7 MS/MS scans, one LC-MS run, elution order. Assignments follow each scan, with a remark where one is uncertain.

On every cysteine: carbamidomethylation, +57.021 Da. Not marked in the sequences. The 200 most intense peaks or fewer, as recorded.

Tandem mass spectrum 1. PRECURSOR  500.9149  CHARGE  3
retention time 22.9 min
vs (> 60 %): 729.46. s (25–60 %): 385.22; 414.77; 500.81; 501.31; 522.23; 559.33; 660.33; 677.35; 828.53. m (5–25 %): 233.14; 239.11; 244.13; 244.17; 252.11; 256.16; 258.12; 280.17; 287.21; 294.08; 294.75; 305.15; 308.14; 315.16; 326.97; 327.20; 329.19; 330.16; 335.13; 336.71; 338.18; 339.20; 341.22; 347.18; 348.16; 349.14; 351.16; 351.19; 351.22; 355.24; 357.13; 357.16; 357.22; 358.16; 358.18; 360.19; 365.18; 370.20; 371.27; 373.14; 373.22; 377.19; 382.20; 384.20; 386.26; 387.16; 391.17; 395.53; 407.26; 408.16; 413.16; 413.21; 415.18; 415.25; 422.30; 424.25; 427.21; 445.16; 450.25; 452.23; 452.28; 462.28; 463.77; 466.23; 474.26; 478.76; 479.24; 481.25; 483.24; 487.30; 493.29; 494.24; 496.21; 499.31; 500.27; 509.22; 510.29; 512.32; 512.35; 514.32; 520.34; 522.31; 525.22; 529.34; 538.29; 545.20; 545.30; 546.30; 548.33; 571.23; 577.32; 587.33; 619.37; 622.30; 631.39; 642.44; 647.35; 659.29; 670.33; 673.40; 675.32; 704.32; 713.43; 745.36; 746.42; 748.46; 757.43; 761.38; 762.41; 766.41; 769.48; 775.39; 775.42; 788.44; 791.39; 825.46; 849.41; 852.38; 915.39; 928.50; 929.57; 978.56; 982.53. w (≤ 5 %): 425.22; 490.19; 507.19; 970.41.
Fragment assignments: 545.30 = y4; 660.33 = y5 +D; 761.38 = y6 +T; 481.25 = y8 2+ +LS; 239.11 = b2 +HT; 522.23 = b5-H2O
Proposed sequence: HTEATLSTDEQIR [0.90]
Probably co-isolated: YGRPLLGCTIKPK (3+), giving 244.17 = y2; 377.19 = b3; 587.33 = b5; 746.42 = y6; 757.43 = b7

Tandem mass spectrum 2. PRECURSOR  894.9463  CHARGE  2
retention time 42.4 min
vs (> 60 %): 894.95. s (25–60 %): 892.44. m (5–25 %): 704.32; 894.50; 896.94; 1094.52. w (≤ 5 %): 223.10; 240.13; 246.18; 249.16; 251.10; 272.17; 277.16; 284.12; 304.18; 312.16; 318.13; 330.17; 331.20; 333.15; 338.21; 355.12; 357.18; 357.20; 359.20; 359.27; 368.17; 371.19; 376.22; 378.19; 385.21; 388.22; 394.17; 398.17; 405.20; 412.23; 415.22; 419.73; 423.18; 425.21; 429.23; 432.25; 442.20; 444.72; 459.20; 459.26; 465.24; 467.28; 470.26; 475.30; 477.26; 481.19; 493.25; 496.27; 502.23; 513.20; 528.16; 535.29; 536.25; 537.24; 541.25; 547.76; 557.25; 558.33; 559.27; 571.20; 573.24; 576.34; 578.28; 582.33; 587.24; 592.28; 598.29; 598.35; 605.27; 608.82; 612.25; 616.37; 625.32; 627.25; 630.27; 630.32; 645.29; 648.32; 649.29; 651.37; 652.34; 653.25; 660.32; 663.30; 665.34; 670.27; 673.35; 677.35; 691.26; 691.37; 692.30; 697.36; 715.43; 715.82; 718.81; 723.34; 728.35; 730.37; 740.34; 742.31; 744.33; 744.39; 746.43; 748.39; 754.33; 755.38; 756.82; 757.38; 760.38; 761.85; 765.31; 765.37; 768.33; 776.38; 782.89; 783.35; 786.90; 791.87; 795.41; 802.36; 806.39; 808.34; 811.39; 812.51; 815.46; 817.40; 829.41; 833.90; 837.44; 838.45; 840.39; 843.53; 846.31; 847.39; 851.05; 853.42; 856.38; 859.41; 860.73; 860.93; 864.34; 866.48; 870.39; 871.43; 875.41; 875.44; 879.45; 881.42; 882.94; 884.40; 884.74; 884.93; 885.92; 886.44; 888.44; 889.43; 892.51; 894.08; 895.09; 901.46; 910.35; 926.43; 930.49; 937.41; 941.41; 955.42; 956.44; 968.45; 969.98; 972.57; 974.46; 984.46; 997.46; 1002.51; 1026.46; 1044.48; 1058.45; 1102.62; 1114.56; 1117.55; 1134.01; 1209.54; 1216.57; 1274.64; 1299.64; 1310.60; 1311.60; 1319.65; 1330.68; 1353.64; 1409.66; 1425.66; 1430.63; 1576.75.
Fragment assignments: 246.18 = y2 +VK; 359.27 = y3 +I; 616.37 = y6 +GAE; 715.43 = y7 +V; 843.53 = y8 +K; 972.57 = y9 +E; 608.82 = y11 2+ +DE; 1330.68 = y12 +N; 730.37 = y13 2+ +E; 786.90 = y14 2+ +L; 837.44 = y15 2+ +T; 330.17 = b3 +DTL; 459.20 = b4 +E; 1430.63 = b13; 715.82 = b13 2+; 598.35 = y6-H2O; 312.16 = b3-H2O; 670.27 = b6-H2O; 886.44 = p-NH3 2+; 894.95 = p 2+
Proposed sequence: DTLENDEEKVGAEIVK [0.90]

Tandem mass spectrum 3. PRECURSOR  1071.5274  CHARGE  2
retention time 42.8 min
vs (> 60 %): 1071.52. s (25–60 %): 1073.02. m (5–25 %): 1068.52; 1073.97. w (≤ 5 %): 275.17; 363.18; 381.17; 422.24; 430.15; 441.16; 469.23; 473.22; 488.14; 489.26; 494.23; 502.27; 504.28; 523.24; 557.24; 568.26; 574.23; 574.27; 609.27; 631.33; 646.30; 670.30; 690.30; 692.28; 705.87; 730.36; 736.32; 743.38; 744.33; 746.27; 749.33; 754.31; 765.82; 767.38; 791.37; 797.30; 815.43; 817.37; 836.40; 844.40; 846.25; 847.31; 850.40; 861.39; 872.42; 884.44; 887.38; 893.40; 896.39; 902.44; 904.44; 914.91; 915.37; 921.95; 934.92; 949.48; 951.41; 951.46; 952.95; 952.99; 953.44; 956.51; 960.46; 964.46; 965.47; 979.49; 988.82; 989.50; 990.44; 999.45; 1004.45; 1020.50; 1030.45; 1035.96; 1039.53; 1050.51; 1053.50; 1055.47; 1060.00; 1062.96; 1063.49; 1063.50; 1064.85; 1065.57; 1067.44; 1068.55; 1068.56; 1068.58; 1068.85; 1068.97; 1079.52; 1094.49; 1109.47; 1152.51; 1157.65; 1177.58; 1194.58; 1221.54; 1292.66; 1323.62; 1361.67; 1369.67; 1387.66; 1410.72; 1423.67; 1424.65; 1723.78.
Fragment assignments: 965.47 = y8; 1292.66 = y11 +VEV; 921.95 = y16 2+; 494.23 = b5; 609.27 = b6 +D; 850.40 = b8 +QL; 949.48 = b9 +V; 1177.58 = b11 +EV; 884.44 = y15-H2O 2+; 1387.66 = b13-H2O; 1071.52 = p 2+
Proposed sequence: AVEGHDQLVEVDLSTNM(ox)IR [0.90]

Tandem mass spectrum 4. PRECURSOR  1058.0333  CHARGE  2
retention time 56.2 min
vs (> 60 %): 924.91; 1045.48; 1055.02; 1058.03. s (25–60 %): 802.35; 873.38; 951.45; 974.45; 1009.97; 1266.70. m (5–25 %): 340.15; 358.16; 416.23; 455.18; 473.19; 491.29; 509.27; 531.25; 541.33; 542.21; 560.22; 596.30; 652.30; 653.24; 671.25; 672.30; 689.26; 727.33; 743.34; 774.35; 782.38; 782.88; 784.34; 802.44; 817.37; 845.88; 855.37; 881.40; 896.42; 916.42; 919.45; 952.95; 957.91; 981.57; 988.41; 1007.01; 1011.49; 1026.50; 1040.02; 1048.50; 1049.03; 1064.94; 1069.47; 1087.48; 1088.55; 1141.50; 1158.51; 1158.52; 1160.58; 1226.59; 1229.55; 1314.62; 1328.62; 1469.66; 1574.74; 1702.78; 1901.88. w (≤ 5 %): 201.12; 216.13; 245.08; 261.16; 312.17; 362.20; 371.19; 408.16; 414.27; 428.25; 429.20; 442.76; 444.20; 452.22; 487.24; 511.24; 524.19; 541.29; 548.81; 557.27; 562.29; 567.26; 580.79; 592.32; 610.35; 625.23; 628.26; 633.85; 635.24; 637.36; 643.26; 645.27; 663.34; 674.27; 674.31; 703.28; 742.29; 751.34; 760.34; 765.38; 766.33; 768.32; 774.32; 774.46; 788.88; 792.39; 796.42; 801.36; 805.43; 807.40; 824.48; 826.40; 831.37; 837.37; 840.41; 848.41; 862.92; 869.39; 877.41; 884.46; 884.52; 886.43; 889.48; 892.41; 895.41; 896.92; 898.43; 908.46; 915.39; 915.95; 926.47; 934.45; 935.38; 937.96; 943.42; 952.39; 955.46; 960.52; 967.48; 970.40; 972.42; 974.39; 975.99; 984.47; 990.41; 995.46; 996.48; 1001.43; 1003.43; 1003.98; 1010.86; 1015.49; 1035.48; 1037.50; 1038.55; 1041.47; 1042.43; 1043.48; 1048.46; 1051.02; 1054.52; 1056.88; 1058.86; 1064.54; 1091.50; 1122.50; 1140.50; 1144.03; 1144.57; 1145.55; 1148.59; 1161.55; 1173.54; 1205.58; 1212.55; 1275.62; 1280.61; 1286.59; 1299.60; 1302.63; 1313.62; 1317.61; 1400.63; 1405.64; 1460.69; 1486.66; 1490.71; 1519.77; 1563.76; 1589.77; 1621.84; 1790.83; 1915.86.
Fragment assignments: 261.16 = y2 +NK; 362.20 = y3 +T; 509.27 = y4 +F; 596.30 = y5 +S; 796.42 = y7 +SL; 1026.50 = y9 +TE; 1226.59 = y11 +AE; 1313.62 = y12 +S; 1460.69 = y13 +F; 1574.74 = y14 +N; 1702.78 = y16 +GA; 895.41 = y17 2+ +S; 541.33 = b6; 802.44 = b8 +NF; 889.48 = b9 +S; 960.52 = b10 +A; 1519.77 = b15; 637.36 = b7-H2O; 1302.63 = b13-NH3; 1589.77 = b16-NH3; 1049.03 = p-H2O 2+; 1058.03 = p 2+
Proposed sequence: LVLSGANFSAETESLSFTNK [0.90]

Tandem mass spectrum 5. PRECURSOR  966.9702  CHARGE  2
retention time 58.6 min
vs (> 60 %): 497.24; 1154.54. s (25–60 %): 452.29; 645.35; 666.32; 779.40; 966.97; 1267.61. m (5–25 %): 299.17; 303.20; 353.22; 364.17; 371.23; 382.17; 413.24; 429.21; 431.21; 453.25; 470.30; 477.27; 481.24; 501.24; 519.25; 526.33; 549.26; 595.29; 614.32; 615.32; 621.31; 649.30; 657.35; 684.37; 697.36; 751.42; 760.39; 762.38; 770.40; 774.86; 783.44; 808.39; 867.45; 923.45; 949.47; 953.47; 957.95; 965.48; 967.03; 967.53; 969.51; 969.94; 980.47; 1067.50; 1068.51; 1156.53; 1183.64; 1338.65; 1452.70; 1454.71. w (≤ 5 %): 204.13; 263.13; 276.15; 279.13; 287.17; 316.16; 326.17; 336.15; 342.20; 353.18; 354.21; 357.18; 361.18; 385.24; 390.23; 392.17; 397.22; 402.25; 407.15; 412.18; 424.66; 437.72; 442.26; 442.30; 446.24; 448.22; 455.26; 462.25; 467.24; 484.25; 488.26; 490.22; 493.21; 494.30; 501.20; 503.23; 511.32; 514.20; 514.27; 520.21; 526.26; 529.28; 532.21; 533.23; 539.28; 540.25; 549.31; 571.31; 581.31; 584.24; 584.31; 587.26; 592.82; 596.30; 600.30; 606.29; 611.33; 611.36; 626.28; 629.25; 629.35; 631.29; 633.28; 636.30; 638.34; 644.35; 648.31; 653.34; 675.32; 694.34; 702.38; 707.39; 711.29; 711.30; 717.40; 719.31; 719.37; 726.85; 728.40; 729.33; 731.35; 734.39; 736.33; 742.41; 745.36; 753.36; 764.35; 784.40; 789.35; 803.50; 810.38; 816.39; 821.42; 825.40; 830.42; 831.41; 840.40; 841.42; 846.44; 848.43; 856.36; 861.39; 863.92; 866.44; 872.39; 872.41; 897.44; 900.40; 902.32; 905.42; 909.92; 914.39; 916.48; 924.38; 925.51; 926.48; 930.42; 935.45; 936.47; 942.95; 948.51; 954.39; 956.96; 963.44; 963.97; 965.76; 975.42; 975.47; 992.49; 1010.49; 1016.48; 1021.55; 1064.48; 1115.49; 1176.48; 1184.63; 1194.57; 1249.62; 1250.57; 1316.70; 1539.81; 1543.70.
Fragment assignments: 204.13 = y2 +GK; 303.20 = y3 +V; 390.23 = y4 +S; 477.27 = y5 +S; 645.35 = y7 +PA; 760.39 = y8 +D; 923.45 = y9 +Y; 980.47 = y10 +G; 1067.50 = y11 +S; 1154.54 = y12 +S; 1267.61 = y13 +L; 1338.65 = y14 +A; 1452.70 = y15 +N; 726.85 = y15 2+; 382.17 = b3 +FSF; 481.24 = b4 +V; 595.29 = b5 +N; 666.32 = b6 +A; 779.40 = b7 +L; 866.44 = b8 +S; 953.47 = b9 +S; 1010.49 = b10 +G; 1543.70 = b15; 905.42 = y9-H2O; 963.44 = y10-NH3; 1249.62 = y13-H2O; 1250.57 = y13-NH3; 841.42 = y17-NH3 2+; 364.17 = b3-H2O; 648.31 = b6-H2O; 649.30 = b6-NH3; 762.38 = b7-NH3; 848.43 = b8-H2O; 935.45 = b9-H2O; 992.49 = b10-H2O; 1156.53 = b11-NH3; 453.25 = a4; 957.95 = p-H2O 2+; 966.97 = p 2+; 361.18 = internal-FVN; 1068.51 = y11 iso1
Proposed sequence: FSFVNALSSGYDPASSVGK [0.99]

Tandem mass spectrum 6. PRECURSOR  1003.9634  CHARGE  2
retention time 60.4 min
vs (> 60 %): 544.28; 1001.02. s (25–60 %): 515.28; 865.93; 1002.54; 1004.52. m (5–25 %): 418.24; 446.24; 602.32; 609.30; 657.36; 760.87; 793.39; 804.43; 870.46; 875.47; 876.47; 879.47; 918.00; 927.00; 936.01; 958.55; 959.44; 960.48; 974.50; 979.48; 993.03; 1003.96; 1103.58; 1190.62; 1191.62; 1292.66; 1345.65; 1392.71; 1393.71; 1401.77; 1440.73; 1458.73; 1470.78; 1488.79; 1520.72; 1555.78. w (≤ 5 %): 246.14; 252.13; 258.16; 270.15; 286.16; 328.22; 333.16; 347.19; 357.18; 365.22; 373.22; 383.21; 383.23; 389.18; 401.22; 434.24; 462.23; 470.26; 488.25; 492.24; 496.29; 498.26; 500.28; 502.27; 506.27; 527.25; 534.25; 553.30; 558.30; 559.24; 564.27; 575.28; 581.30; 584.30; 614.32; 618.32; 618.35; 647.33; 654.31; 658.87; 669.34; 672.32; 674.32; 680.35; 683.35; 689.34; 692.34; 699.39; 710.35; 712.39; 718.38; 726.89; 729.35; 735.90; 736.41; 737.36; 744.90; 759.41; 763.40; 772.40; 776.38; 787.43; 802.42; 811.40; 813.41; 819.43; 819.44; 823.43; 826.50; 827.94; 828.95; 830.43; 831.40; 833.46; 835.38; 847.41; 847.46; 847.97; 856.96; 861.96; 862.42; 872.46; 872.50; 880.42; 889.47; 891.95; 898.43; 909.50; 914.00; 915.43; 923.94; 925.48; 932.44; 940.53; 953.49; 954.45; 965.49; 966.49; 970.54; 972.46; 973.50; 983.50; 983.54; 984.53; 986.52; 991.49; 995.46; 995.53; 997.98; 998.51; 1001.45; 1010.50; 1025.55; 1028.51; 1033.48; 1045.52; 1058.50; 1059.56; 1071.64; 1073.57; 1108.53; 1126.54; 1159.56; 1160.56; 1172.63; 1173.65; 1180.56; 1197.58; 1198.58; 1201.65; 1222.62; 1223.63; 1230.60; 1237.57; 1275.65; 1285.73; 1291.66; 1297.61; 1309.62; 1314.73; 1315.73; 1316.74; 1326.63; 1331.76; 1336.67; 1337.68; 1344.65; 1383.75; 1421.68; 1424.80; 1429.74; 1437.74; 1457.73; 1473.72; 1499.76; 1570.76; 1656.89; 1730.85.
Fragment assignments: 534.25 = y5; 647.33 = y6 +L; 718.38 = y7 +A; 847.41 = y8 +E; 960.48 = y9 +L; 1059.56 = y10 +V; 1222.62 = y11 +Y; 1336.67 = y12 +N; 1570.76 = y14 +AY; 995.46 = p-NH3 2+; 1003.96 = p 2+
Proposed sequence: MSAM(ox)AYNYVLEALSENGK [0.60] / M(ox)SAMAYNYVLEALSENGK [0.30]

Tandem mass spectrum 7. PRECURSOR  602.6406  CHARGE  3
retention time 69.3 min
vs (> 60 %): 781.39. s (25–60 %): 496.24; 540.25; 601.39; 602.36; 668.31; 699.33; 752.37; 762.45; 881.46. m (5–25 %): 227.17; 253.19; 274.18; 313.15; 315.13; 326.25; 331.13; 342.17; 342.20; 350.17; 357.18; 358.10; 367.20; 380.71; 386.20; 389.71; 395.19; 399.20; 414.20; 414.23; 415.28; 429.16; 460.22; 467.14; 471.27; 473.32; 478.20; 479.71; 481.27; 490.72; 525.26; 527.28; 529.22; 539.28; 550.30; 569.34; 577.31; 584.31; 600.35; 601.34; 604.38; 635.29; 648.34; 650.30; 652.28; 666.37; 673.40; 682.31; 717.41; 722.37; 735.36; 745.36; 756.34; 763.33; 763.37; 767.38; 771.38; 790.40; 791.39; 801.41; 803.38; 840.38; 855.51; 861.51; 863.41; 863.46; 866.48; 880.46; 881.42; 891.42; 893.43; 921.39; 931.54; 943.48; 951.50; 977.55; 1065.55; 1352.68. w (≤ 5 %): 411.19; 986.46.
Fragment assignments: 540.25 = y4; 668.31 = y5 +Q; 781.39 = y6 +L; 880.46 = y7 +V; 951.50 = y8 +A; 1065.55 = y9 +N; 1352.68 = y12 +SVT; 650.30 = y5-H2O; 763.37 = y6-H2O; 357.18 = internal-LQD
Proposed sequence: NLPESVTNAVLQDMFK [0.90]

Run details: Organism of origin: Arabidopsis thaliana. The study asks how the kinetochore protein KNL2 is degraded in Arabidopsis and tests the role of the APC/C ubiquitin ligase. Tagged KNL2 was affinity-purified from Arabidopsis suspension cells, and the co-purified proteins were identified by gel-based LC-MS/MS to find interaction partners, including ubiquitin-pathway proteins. GS-tagged KNL2 was affinity-purified on IgG magnetic beads from PSB-D cell extracts, separated by SDS-PAGE, and the gel lanes were sliced and digested in-gel with trypsin. Peptides were run on a C18 nanoLC coupled to a maXis plus UHR-QTOF with DDA and CID. Proteins were digested with trypsin. Instrument | maXis.